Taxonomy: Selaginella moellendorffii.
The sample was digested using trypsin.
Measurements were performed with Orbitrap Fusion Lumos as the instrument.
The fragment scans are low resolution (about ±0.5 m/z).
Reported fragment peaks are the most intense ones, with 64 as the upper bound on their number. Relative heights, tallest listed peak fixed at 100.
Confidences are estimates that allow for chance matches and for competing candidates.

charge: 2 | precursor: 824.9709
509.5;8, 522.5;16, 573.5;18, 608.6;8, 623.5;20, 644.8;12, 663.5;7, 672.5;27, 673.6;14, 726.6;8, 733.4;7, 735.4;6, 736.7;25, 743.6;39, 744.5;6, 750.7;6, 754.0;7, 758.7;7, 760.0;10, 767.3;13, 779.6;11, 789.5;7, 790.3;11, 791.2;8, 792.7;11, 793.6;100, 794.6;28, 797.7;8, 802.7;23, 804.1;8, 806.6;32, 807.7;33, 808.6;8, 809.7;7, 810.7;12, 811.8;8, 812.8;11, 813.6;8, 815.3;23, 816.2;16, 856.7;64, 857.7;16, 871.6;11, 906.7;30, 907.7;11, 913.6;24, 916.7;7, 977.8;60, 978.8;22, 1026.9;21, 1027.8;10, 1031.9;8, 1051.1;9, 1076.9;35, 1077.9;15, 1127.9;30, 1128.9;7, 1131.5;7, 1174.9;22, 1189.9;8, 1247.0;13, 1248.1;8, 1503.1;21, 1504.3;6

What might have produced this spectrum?
#1 AAM[+15.9949]LGLVALGITEFVK, 0.99

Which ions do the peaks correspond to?
522.5 y4, 573.5 b6, 623.5 y5, 672.5 b7, 673.6 b7 13C, 726.6 b8-17, 736.7 y6, 743.6 b8, 744.5 b8 13C, 754.0 y14(2+), 789.5 y15(2+), 793.6 y7, 794.6 y7 13C, 856.7 b9, 857.7 b9 13C, 906.7 y8, 907.7 y8 13C, 913.6 b10, 977.8 y9, 978.8 y9 13C, 1026.9 b11, 1027.8 b11 13C, 1076.9 y10, 1077.9 y10 13C, 1127.9 b12, 1128.9 b12 13C, 1189.9 y11, 1247.0 y12, 1248.1 y12 13C, 1503.1 b15, 1504.3 b15 13C